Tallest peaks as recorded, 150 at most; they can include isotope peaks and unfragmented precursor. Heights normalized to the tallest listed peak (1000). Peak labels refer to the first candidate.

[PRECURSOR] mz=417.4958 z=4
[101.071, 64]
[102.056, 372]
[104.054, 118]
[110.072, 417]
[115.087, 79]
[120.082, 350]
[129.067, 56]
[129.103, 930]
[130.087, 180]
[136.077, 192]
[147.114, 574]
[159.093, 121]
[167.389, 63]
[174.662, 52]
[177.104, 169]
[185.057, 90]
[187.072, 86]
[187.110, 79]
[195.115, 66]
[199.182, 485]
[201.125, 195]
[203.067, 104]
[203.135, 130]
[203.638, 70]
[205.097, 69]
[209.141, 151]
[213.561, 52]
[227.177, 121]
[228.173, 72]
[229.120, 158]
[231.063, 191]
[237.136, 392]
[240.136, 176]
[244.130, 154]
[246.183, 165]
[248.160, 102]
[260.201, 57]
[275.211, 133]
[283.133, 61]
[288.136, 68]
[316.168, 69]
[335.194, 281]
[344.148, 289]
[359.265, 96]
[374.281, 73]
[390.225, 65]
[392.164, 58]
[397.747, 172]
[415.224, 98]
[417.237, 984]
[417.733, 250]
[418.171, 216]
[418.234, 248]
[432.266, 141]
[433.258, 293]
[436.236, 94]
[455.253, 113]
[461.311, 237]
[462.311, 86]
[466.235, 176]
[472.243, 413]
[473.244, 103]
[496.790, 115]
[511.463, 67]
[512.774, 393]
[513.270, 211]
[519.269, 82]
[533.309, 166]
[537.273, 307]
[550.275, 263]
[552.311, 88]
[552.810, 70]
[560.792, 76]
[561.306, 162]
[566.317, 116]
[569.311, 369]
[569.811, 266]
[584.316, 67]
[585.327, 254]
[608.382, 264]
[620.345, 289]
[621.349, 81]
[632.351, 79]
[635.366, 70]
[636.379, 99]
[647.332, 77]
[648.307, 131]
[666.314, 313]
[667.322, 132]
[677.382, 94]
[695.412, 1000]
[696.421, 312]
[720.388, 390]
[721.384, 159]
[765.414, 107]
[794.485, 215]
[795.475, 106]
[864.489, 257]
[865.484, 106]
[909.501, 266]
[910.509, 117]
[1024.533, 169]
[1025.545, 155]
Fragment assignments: 147.114 [y_1 +K], 246.183 [y_2 +V], 359.265 [y_3 +L], 636.379 [y_6 +GGY], 765.414 [y_7 +E], 864.489 [y_8 +V], 496.790 [y_9^2 +K], 561.306 [y_10^2 +E], 237.136 [b_2 +HV], 433.258 [b_4 +PV], 129.103 [y_1-18], 130.087 [y_1-17], 228.173 [y_2-18], 552.311 [y_10-18^2], 209.141 [a_2], 102.056 [Imm-E], 110.072 [Imm-H], 136.077 [Imm-Y], 552.810 [y_10-18^2 13C]
Proposed peptide: HVPVIEKVEGGYLVK
Certainty: 99%
Modifications: none
Formula: C78H127N19O21
Calculated monoisotopic mass: 1665.9454 Da
Mass error: +5.2 ppm
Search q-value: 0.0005
Observed mass: 1665.954 Da
Likely co-fragmented peptide: KDDILEAMSTK/3 at m/z 417.55, with 244.130 [b_2], 248.160 [y_2], 335.194 [y_3], 466.235 [y_4], 472.243 [b_4], 537.273 [y_5], 585.327 [b_5], 666.314 [y_6]

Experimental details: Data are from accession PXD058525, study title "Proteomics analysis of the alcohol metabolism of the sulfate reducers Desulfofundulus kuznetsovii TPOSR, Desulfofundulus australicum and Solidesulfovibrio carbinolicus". Conditions of this sample: material: cells; genotype: wild type; treatment: electron donor: methanol; dose: 20 mM; medium: sulfate basal medium with cobalt and vitamin B12; time: mid-exponential phase. Proteins were cut into peptides with trypsin. Tandem mass spectra were obtained on Orbitrap Exploris 480 by means of HCD fragmentation.